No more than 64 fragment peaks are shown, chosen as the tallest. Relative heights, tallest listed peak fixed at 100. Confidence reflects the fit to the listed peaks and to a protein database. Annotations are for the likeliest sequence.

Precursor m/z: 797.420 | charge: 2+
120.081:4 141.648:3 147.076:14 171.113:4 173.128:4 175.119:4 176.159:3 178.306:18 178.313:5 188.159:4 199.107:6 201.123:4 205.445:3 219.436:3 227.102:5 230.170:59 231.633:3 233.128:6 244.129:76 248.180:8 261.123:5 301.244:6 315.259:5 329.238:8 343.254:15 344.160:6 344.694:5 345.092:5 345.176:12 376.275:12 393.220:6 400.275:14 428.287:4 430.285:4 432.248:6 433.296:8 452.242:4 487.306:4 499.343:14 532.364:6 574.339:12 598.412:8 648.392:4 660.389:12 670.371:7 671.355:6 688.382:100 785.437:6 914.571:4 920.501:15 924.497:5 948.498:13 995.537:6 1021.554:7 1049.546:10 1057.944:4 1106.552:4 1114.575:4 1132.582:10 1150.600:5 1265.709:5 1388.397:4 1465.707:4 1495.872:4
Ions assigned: 147.076 = y1 +Q | 244.129 = y2 +P | 345.176 = y3 +T | 343.254 = b1 +[TMT6plex]-L | 430.285 = b2 +S | 487.306 = b3 +G | 574.339 = b4 +S | 688.382 = b5 +N | 785.437 = b6 +P | 948.498 = b7 +Y | 1049.546 = b8 +T | 1150.600 = b9 +T | 227.102 = y2-NH3 | 670.371 = b5-H2O | 671.355 = b5-NH3 | 1132.582 = b9-H2O | 315.259 = a1 | 660.389 = a5 | 920.501 = a7 | 1021.554 = a8 | 171.113 = int. TP-CO | 173.128 = int. TV-CO | 199.107 = int. TP | 201.123 = int. TV | 233.128 = int. PY-CO | 261.123 = int. PY | 230.170 = cleaved tag
Ranking:
1. [TMT6plex]-LSGSNPYTTVTPQ | 0.99
Modified residues: a TMT 6/10/11-plex tag on the N-terminus | Matched intensity: 66% | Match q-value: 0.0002 | Organism: Mus musculus | Observed mass: 1592.825 Da | Termini: one end was not made by the enzyme | Order not fixed by the main ion series: none

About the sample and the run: Organism: Mus musculus. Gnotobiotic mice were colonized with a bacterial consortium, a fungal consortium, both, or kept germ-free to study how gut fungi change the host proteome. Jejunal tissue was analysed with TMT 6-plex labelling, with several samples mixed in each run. Sample details: material: jejunal tissue. The proteins had been digested by trypsin. Spectra were recorded on Orbitrap Fusion Lumos using HCD fragmentation.